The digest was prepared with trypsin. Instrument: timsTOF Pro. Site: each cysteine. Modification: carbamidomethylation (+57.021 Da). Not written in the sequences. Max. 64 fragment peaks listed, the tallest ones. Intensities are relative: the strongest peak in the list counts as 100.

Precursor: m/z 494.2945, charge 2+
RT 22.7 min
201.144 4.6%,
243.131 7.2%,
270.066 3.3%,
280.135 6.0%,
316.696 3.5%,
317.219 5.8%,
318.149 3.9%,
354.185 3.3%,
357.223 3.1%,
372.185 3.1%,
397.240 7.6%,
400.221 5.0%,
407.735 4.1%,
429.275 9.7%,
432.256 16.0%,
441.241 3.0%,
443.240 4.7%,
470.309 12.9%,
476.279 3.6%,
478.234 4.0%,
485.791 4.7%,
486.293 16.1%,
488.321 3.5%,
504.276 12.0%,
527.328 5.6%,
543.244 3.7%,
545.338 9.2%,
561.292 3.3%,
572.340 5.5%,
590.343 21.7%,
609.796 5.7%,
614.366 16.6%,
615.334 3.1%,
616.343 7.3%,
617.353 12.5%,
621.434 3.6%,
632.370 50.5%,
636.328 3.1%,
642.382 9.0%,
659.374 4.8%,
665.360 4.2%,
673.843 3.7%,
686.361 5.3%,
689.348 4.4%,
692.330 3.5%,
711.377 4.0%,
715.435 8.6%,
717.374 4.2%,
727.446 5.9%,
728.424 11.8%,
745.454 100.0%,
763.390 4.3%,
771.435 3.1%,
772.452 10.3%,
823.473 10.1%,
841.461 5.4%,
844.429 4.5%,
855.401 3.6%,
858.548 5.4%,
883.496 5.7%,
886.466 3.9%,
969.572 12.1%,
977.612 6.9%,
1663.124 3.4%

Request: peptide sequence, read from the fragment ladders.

From precursor m/z 494.2945 and charge 2+, the neutral mass comes to 986.574 Da.

y series | from C-terminus | start H2O + H+ (19.018):
y ion 432.256: +413.238 = a gap of unknown composition
y ion 545.338: +113.082 = L/I
y ion 632.370: +87.032 = S
y ion 745.454: +113.084 = L/I
y ion 858.548: +113.094 = L/I
MH+ minus the last y ion: 129.03 = E

Reading from the N-terminal end, the b series starts at a proton (1.007):
b2 243.131: +242.124 = tentatively E + L/I, or K + N, order unknown
b ion 841.461: +598.330 = a gap of unknown composition
From the final b ion to the full peptide (MH+, water subtracted): 128.11 = K

Joining the ladders at b 841.461 and y 432.256: 285.13 = tentatively E + R, or V + W, order unknown

What the steps support is ELLSL<285.13>K; they leave the rest open. Any L could be I.

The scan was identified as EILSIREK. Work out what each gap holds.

285.13 Da is RE, whose residues add up to 285.144.
Its calculated mass is 986.576 Da, and the precursor gives 986.574.

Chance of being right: 99%
Identified fragments:
243.131 b2
316.696 y5++
357.223 int SIR
432.256 y3
470.309 int LSIR
485.791 precursor-NH3++
527.328 y4-H2O
545.338 y4
614.366 y5-H2O
615.334 y5-NH3
632.370 y5
727.446 y6-H2O
728.424 y6-NH3
745.454 y6
823.473 b7-H2O
841.461 b7
858.548 y7